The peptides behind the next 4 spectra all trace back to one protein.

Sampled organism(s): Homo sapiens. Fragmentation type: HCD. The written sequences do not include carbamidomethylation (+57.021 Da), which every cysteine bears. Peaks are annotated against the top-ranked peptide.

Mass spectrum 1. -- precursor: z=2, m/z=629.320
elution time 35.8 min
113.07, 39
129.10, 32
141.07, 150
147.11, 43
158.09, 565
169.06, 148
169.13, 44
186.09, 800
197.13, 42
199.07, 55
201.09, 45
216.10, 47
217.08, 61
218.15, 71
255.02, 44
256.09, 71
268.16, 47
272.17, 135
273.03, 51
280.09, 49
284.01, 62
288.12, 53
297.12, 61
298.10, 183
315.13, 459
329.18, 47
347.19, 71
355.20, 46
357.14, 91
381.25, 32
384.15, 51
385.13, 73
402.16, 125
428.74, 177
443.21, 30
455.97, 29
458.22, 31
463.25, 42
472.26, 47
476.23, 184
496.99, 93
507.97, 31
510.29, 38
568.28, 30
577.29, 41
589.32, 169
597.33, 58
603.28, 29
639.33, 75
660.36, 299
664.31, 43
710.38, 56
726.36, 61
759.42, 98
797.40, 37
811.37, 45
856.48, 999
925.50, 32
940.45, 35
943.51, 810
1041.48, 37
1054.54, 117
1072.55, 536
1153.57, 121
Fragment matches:
* 147.11 = y(1)+
* 218.15 = y(2)+
* 347.19 = y(3)+
* 476.23 = y(4)+
* 589.32 = y(5)+
* 660.36 = y(6)+
* 759.42 = y(7)+
* 856.48 = y(8)+
* 428.74 = y(8)++
* 943.51 = y(9)+
* 472.26 = y(9)++
* 1072.55 = y(10)+
* 186.09 = b(2)+
* 315.13 = b(3)+
* 402.16 = b(4)+
* 129.10 = y(1)-H2O+
* 329.18 = y(3)-H2O+
* 458.22 = y(4)-H2O+
* 925.50 = y(9)-H2O+
* 463.25 = y(9)-H2O++
* 1054.54 = y(10)-H2O+
* 169.06 = b(2)-NH3+
* 297.12 = b(3)-H2O+
* 298.10 = b(3)-NH3+
* 384.15 = b(4)-H2O+
* 385.13 = b(4)-NH3+
* 158.09 = a(2)+
* 169.13 = int. PV-CO
* 197.13 = int. PV
* 199.07 = int. ES-H2O
* 201.09 = int. AE
* 217.08 = int. ES
* 268.16 = int. PVA
* 288.12 = int. AES
* 355.20 = int. SPVA
* 381.25 = int. PVAL
* 443.21 = int. ALEE
* 510.29 = int. PVALE
* 639.33 = int. PVALEE
Best candidate: NAESPVALEEAK
How sure: 0.99

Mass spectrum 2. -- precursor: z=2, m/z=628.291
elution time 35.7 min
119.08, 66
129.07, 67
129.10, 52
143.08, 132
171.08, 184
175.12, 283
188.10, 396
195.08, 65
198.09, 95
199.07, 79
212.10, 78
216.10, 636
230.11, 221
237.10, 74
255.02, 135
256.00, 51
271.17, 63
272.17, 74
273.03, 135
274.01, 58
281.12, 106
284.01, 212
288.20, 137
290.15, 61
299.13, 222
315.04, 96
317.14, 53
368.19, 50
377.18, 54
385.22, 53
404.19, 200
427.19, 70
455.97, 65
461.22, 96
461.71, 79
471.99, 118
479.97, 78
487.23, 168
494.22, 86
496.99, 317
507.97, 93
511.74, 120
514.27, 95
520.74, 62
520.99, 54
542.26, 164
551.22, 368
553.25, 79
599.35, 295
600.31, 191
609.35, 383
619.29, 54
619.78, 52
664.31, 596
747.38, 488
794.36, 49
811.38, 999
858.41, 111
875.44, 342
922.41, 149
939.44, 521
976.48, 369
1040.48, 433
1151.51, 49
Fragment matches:
* 175.12 = y(1)+
* 290.15 = y(2)+
* 404.19 = y(3)+
* 551.22 = y(4)+
* 664.31 = y(5)+
* 811.38 = y(6)+
* 939.44 = y(7)+
* 1040.48 = y(8)+
* 520.74 = y(8)++
* 216.10 = b(2)+
* 317.14 = b(3)+
* 487.23 = y(4)-CH4SO+
* 747.38 = y(6)-CH4SO+
* 875.44 = y(7)-CH4SO+
* 922.41 = y(7)-NH3+
* 461.22 = y(7)-H2O++
* 976.48 = y(8)-CH4SO+
* 511.74 = y(8)-H2O++
* 198.09 = b(2)-H2O+
* 199.07 = b(2)-NH3+
* 299.13 = b(3)-H2O+
* 427.19 = b(4)-H2O+
* 188.10 = a(2)+
* 212.10 = int. TQ-H2O
* 230.11 = int. TQ
* 377.18 = int. TQF
Best candidate: NTTQFLM(ox)NDR
How sure: 0.99

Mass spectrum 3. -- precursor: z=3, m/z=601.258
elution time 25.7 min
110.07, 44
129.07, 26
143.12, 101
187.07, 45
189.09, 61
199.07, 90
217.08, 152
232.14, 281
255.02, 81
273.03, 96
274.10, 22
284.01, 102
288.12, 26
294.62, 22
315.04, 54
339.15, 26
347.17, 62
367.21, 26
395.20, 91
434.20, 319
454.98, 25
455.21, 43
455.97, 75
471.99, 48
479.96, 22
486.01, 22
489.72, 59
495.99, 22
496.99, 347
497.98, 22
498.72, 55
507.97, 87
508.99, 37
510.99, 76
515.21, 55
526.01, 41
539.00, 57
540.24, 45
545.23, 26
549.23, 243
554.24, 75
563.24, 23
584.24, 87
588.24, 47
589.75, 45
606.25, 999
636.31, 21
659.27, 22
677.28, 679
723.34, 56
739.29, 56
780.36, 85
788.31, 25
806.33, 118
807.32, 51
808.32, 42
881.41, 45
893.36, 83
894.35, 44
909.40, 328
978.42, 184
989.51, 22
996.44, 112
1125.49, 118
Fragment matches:
* 232.14 = y(2)+
* 347.17 = y(3)+
* 434.20 = y(4)+
* 549.23 = y(5)+
* 606.25 = y(6)+
* 677.28 = y(7)+
* 339.15 = y(7)++
* 806.33 = y(8)+
* 893.36 = y(9)+
* 395.20 = b(4)+
* 636.31 = b(7)+
* 723.34 = b(8)+
* 780.36 = b(9)+
* 909.40 = b(10)+
* 455.21 = b(10)++
* 996.44 = b(11)+
* 498.72 = b(11)++
* 563.24 = b(12)++
* 588.24 = y(6)-H2O+
* 294.62 = y(6)-H2O++
* 659.27 = y(7)-H2O+
* 788.31 = y(8)-H2O+
* 807.32 = y(17)-H2O++
* 978.42 = b(11)-H2O+
* 489.72 = b(11)-H2O++
* 554.24 = b(12)-H2O++
* 589.75 = b(13)-H2O++
* 143.12 = a(2)+
* 367.21 = a(4)+
* 881.41 = a(10)+
* 129.07 = int. AG
* 187.07 = int. GE
* 189.09 = int. ES-CO
* 199.07 = int. ES-H2O
* 217.08 = int. ES
* 274.10 = int. SGE
* 288.12 = int. SEA
* 515.21 = int. PGSSGE
* 110.07 = imm. H
Best candidate: GISHPGSSGESEAGDSDGR
How sure: 0.99

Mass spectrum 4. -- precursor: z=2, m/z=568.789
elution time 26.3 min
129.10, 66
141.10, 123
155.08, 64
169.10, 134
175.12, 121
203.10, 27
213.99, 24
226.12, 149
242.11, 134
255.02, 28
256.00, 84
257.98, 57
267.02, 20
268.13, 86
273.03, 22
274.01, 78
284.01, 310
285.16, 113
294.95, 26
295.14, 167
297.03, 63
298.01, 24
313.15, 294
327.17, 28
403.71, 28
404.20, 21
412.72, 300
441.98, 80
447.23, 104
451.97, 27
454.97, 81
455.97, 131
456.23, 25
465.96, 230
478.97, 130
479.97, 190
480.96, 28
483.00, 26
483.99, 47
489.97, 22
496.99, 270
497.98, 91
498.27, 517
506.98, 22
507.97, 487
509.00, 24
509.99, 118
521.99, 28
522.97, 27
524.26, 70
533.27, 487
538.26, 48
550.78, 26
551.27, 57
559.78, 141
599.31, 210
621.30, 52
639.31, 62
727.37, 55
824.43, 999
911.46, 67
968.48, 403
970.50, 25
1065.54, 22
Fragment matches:
* 175.12 = y(1)+
* 498.27 = y(4)+
* 599.31 = y(5)+
* 727.37 = y(6)+
* 824.43 = y(7)+
* 412.72 = y(7)++
* 911.46 = y(8)+
* 456.23 = y(8)++
* 968.48 = y(9)+
* 1065.54 = y(10)+
* 533.27 = y(10)++
* 169.10 = b(2)+
* 226.12 = b(3)+
* 313.15 = b(4)+
* 538.26 = b(6)+
* 639.31 = b(7)+
* 403.71 = y(7)-H2O++
* 404.20 = y(7)-NH3++
* 447.23 = y(8)-H2O++
* 524.26 = y(10)-H2O++
* 295.14 = b(4)-H2O+
* 621.30 = b(7)-H2O+
* 141.10 = a(2)+
* 285.16 = a(4)+
* 559.78 = parent-H2O++
* 155.08 = int. PG
* 242.11 = int. PGS
* 327.17 = int. PQT
Best candidate: APGSPQTPPER
How sure: 0.99

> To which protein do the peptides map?
Protein HEXIM2 (HEXIM2, Q96MH2).

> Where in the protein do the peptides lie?
NAESPVALEEAK (11-22), APGSPQTPPER (26-36), NTTQFLMNDR (142-151), GISHPGSSGESEAGDSDGR (163-181).

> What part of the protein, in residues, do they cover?
They account for 52 of the protein's 286 residues (18%).